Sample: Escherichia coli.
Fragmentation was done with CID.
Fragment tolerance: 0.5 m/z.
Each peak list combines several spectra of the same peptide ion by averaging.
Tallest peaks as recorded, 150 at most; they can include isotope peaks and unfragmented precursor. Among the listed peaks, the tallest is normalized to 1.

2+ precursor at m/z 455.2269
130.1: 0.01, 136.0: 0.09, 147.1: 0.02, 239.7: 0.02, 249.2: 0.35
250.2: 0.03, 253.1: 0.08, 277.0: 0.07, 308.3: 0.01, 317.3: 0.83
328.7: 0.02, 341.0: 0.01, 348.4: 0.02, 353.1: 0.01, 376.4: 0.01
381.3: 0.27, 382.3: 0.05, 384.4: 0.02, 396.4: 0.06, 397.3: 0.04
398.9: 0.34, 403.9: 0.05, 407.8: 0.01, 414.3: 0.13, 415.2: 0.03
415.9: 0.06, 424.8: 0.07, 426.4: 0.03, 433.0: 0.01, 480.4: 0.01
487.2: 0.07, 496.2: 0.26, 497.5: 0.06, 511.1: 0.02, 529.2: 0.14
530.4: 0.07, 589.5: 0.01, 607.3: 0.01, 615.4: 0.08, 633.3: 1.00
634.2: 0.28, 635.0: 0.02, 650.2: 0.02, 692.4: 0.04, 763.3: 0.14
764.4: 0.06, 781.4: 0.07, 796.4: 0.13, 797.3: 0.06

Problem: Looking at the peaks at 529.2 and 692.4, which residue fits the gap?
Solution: The separation is 163.2, consistent with tyrosine (Y) at residue mass 163.1.

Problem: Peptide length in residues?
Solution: It has 7 residues.

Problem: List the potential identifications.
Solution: LYHDYAK
P(correct): 0.99
Next best: none

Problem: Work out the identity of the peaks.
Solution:
633.3 y5
317.3 y5(2+)
249.2 a2
398.9 y6(2+)
634.2 y5+i
381.3 y3
496.2 y4
529.2 b4
763.3 b6
796.4 y6
414.3 b3
136.0 Y immonium
615.4 y5-H2O
277.0 b2
764.4 b6+i
797.3 y6+i
382.3 y3+i
692.4 b5
415.2 b3+i
147.1 y1

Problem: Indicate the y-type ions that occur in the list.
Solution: y1, y3, y4, y5 and y6.

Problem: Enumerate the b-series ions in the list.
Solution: b2, b3, b4, b5 and b6.